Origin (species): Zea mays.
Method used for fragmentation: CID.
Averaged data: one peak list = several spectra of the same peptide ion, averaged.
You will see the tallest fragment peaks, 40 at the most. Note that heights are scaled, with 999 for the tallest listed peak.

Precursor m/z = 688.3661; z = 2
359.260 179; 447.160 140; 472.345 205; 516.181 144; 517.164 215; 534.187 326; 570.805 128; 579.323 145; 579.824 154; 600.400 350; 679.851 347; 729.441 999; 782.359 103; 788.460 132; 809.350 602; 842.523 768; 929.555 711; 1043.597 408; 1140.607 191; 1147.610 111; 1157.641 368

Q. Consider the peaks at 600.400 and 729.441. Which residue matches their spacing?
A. The interval measures 129.041 and matches glutamate (E), residue mass 129.043.

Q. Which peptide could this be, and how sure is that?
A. {"SMNNSIEQLIVK": "almost certain, 99%"}

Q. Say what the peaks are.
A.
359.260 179 y3; 447.160 140 b4; 472.345 205 y4; 516.181 144 b5-H2O; 517.164 215 b5-NH3; 534.187 326 b5; 570.805 128 y10-NH3^2+; 579.323 145 y10^2+; 579.824 154 y10^2+ isotope; 600.400 350 y5; 679.851 347 precursor-NH3^2+; 729.441 999 y6; 782.359 103 unknown; 788.460 132 unknown; 809.350 602 unknown; 842.523 768 y7; 929.555 711 y8; 1043.597 408 y9; 1140.607 191 y10-NH3; 1147.610 111 unknown; 1157.641 368 y10

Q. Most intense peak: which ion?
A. Peak m/z 729.441 -> y6: the last 6 residues (EQLIVK), charge 1+.